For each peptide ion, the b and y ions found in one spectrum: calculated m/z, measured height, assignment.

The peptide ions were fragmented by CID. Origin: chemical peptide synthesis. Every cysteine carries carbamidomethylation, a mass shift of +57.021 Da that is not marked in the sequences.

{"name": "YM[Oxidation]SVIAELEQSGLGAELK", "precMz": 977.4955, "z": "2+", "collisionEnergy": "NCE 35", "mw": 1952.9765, "mz_array": [311.106,389.239,398.138,451.751,460.277,497.206,516.272,517.298,572.814,610.291,630.382,637.335,672.854,681.328,687.404,729.396,774.436,778.930,810.370,822.446,895.964,902.494,923.454,1031.537,1052.497,1144.621,1180.555,1267.588,1273.663,1324.609,1344.701,1437.693,1457.785,1494.714,1556.853,1565.752,1643.885,1694.794,1790.920,1807.878], "intensity_array": [0.10,0.14,0.07,0.06,0.15,0.12,0.05,0.36,0.03,0.12,0.14,0.05,0.11,0.18,0.46,0.07,0.59,0.05,0.21,0.05,0.16,0.43,0.30,0.68,0.19,0.63,0.26,0.22,0.62,0.10,1.00,0.28,0.56,0.10,0.08,0.16,0.20,0.18,0.02,0.12], "ion": ["b2","y3","b3","y9(2+)","y4","b4","y10(2+)","y5","y11(2+)","b5","y6","y12(2+)","y13(2+)","b6","y7","y14(2+)","y8","y15(2+)","b7","y16(2+)","y17(2+)","y9","b8","y10","b9","y11","b10","b11","y12","b12","y13","b13","y14","b14","y15","b15","y16","b16","y17","b17"]}

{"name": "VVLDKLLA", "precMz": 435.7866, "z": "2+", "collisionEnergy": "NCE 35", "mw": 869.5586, "mz_array": [199.144,203.139,312.228,336.718,391.263,427.255,559.345,668.434,672.429,771.497,781.518], "intensity_array": [0.36,0.02,0.04,0.02,0.10,0.02,0.09,0.03,1.00,0.02,0.09], "ion": ["b2","y2","b3","y6(2+)","b7(2+)","b4","y5","b6","y6","y7","b7"]}

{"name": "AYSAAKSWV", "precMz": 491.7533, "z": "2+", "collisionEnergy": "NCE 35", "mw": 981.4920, "mz_array": [235.108,304.166,322.140,374.703,391.198,393.177,433.214,456.235,464.214,519.293,590.330,592.309,661.367,679.341,748.399,865.420], "intensity_array": [0.35,0.07,0.11,0.19,0.08,0.06,0.91,0.08,0.13,0.10,0.25,0.06,0.17,0.06,1.00,0.35], "ion": ["b2","y2","b3","y7(2+)","y3","b4","b8(2+)","y8(2+)","b5","y4","y5","b6","y6","b7","y7","b8"]}

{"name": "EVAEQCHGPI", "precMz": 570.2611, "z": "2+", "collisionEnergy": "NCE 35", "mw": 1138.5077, "mz_array": [229.155,286.176,292.136,300.155,356.166,420.687,423.235,429.198,456.187,504.714,505.740,557.257,583.266,711.324,717.287,840.367,854.346,911.404,1008.420,1010.472], "intensity_array": [0.26,0.10,0.02,0.06,0.09,0.30,0.17,0.09,1.00,0.95,0.15,0.07,0.41,0.62,0.03,0.27,0.02,0.57,0.02,0.02], "ion": ["y2","y3","y5(2+)","b3","y6(2+)","y7(2+)","y4","b4","b8(2+)","b9(2+)","y9(2+)","b5","y5","y6","b6","y7","b7","y8","b9","y9"]}

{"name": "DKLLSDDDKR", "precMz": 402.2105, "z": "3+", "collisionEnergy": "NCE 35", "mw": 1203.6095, "mz_array": [152.111,175.119,209.624,244.129,267.138,279.168,303.214,324.651,336.682,357.213,368.167,394.195,418.241,424.709,451.709,470.297,481.251,515.756,533.268,545.299,557.329,648.295,672.356,735.327,787.383,848.411,902.410], "intensity_array": [0.09,0.09,0.58,0.11,0.35,0.02,0.25,0.13,0.04,0.16,0.39,0.29,0.06,0.75,0.01,0.08,1.00,0.03,0.07,0.04,0.06,0.12,0.08,0.21,0.09,0.01,0.03], "ion": ["y2(2+)","y1","y3(2+)","b2","y4(2+)","b5(2+)","y2","y5(2+)","b6(2+)","b3","y6(2+)","b7(2+)","y3","y7(2+)","b8(2+)","b4","y8(2+)","b9(2+)","y4","y9(2+)","b5","y5","b6","y6","b7","y7","b8"]}

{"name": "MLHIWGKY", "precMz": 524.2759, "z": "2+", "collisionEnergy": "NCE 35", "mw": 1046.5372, "mz_array": [182.081,245.132,248.141,310.176,341.181,367.198,369.691,382.191,402.214,433.739,458.756,495.275,553.277,666.361,681.354,738.376,803.420,866.471,916.504], "intensity_array": [0.24,0.05,0.02,0.09,0.02,0.11,0.03,0.38,1.00,0.60,0.08,0.37,0.29,0.29,0.16,0.25,0.28,0.39,0.04], "ion": ["y1","b2","b4(2+)","y2","b5(2+)","y3","b6(2+)","b3","y6(2+)","b7(2+)","y7(2+)","b4","y4","y5","b5","b6","y6","b7","y7"]}

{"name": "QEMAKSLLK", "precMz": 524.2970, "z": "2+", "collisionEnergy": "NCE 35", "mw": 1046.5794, "mz_array": [258.108,260.197,389.149,395.746,451.244,460.313,588.408,659.445,788.397,790.486,901.481,919.528], "intensity_array": [0.22,0.11,0.33,0.33,0.33,0.78,0.33,0.33,0.11,1.00,0.33,0.22], "ion": ["b2","y2","b3","y7(2+)","b8(2+)","y4","y5","y6","b7","y7","b8","y8"]}

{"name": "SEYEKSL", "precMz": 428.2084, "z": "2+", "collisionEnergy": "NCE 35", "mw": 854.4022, "mz_array": [217.082,219.134,320.171,347.229,362.661,380.145,476.271,509.188,637.283,639.335,724.315], "intensity_array": [0.43,0.02,0.02,0.04,0.02,0.06,0.10,0.03,0.02,1.00,0.05], "ion": ["b2","y2","y5(2+)","y3","b6(2+)","b3","y4","b4","b5","y5","b6"]}

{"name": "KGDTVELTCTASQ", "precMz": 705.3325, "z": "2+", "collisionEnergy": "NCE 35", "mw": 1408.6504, "mz_array": [234.108,301.151,305.146,315.658,372.200,402.198,406.193,501.267,502.740,553.263,566.224,588.782,630.309,632.298,667.272,743.393,780.356,844.441,909.398,1004.472,1008.467,1105.519,1109.514,1176.557,1263.589,1281.563], "intensity_array": [0.28,0.02,0.05,0.02,0.02,0.03,0.09,0.28,0.08,0.05,0.45,0.10,0.37,0.75,0.64,0.77,0.23,0.58,0.33,0.24,0.04,0.24,0.02,1.00,0.70,0.02], "ion": ["y2","b3","y3","b6(2+)","b7(2+)","b4","y4","b5","b9(2+)","b10(2+)","y5","b11(2+)","b6","b12(2+)","y6","b7","y7","b8","y8","b9","y9","b10","y10","b11","b12","y12"]}

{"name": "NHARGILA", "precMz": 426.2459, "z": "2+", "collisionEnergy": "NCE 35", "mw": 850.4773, "mz_array": [203.139,252.109,268.638,323.146,325.180,369.224,373.245,381.722,479.247,529.346,600.383,649.353,762.437], "intensity_array": [0.09,0.24,0.02,0.03,0.26,0.23,0.29,1.00,0.02,0.06,0.41,0.19,0.02], "ion": ["y2","b2","b5(2+)","b3","b6(2+)","y7(2+)","y4","b7(2+)","b4","y5","y6","b6","b7"]}

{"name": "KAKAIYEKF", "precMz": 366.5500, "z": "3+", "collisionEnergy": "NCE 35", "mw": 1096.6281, "mz_array": [166.086,200.139,256.681,293.647,294.181,328.234,338.213,350.189,385.708,402.734,423.224,449.755,485.274,512.355,586.287,699.371,770.408,804.461], "intensity_array": [0.35,0.06,0.15,0.31,0.21,0.04,0.04,0.08,0.04,0.04,0.25,0.15,1.00,0.04,0.67,0.02,0.06,0.06], "ion": ["y1","b2","b5(2+)","y4(2+)","y2","b3","b6(2+)","y5(2+)","y6(2+)","b7(2+)","y3","y7(2+)","y8(2+)","b5","y4","y5","y6","b7"]}

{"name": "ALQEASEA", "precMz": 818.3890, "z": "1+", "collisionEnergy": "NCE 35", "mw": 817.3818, "mz_array": [313.187,442.230,506.209,513.267,600.299,634.268,729.341], "intensity_array": [0.02,0.09,0.05,0.33,0.28,0.11,1.00], "ion": ["b3","b4","y5","b5","b6","y6","b7"]}

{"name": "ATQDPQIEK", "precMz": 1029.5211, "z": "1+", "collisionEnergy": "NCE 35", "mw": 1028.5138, "mz_array": [389.239,416.178,614.351,641.289,729.378,754.373,857.436,883.416], "intensity_array": [0.05,0.01,1.00,0.05,0.05,0.17,0.02,0.15], "ion": ["y3","b4","y5","b6","y6","b7","y7","b8"]}

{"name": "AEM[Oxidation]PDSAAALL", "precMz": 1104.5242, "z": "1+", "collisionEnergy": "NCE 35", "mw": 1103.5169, "mz_array": [348.122,560.202,647.234,660.356,718.271,757.409,789.308,860.345,904.444,973.430], "intensity_array": [0.01,0.02,0.02,0.03,0.09,0.12,0.16,0.41,0.05,1.00], "ion": ["b3","b5","b6","y7","b7","y8","b8","b9","y9","b10"]}